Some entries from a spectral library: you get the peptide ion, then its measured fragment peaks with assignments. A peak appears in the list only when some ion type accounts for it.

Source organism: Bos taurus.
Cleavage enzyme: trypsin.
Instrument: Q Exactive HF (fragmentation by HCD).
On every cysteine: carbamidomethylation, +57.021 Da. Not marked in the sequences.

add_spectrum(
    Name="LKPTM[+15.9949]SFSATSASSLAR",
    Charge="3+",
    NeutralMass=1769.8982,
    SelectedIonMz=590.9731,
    ions={979.479: (16, "b9"), 950.490: (18, "y10"), 932.479: (14, "y10-H2O"), 863.460: (18, "y9"), 792.417: (47, "y8"), 691.370: (86, "y7"), 604.341: (68, "y6"), 533.303: (100, "y5"), 446.274: (29, "y4"), 242.185: (18, "b2"), 175.119: (49, "y1"), 120.081: (26, "imm F")}
)
Est. probability: 99%

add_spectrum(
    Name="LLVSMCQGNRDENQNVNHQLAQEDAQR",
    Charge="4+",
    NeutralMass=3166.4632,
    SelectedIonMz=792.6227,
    ions={1309.611: (9, "y11"), 1195.559: (12, "y10"), 1058.519: (20, "y9"), 981.430: (97, "y25+++ isotope"), 981.099: (49, "y25+++"), 948.088: (44, "y24+++"), 930.463: (35, "y8"), 875.397: (16, "y22+++"), 817.376: (31, "y7"), 784.375: (10, "b20+++"), 779.371: (9, "y20+++"), 746.334: (14, "y6"), 655.306: (23, "y11++"), 598.284: (14, "y10++"), 489.238: (7, "y4"), 374.213: (19, "y3"), 372.151: (16, "ENQ internal"), 227.175: (65, "b2"), 199.180: (100, "a2"), 175.118: (14, "y1"), 110.071: (8, "imm H")}
)
Est. probability: 99%

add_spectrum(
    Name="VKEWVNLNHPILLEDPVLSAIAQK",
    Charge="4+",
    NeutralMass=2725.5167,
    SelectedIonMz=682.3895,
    ions={1330.720: (8, "b11"), 1120.589: (15, "b9"), 999.053: (6, "b17++"), 950.012: (12, "b16++ isotope"), 949.510: (8, "b16++"), 900.986: (89, "b15++"), 892.483: (9, "b15-NH3++"), 843.974: (20, "b14++ isotope"), 843.474: (17, "b14++"), 829.510: (13, "y8"), 778.949: (27, "b13++"), 756.413: (14, "b6"), 730.443: (100, "y7"), 722.407: (42, "b12++"), 665.864: (22, "b11++"), 642.359: (8, "b5"), 617.359: (83, "y6"), 560.799: (8, "b9++"), 543.294: (6, "b4"), 530.330: (24, "y5"), 471.245: (7, "LLED internal"), 463.784: (11, "y9++"), 459.293: (17, "y4"), 358.160: (6, "LED internal"), 357.208: (10, "b3"), 346.209: (28, "y3"), 343.198: (11, "SAIA internal"), 275.172: (14, "y2"), 272.162: (15, "LSA internal"), 258.145: (13, "y2-NH3"), 254.149: (9, "LSA-H2O internal"), 228.171: (17, "b2"), 200.103: (30, "AQ internal"), 197.128: (10, "PV internal"), 169.134: (23, "PV-CO internal"), 159.091: (11, "imm W"), 147.113: (9, "y1"), 129.102: (27, "y1-H2O"), 110.071: (8, "imm H")}
)
Est. probability: 99%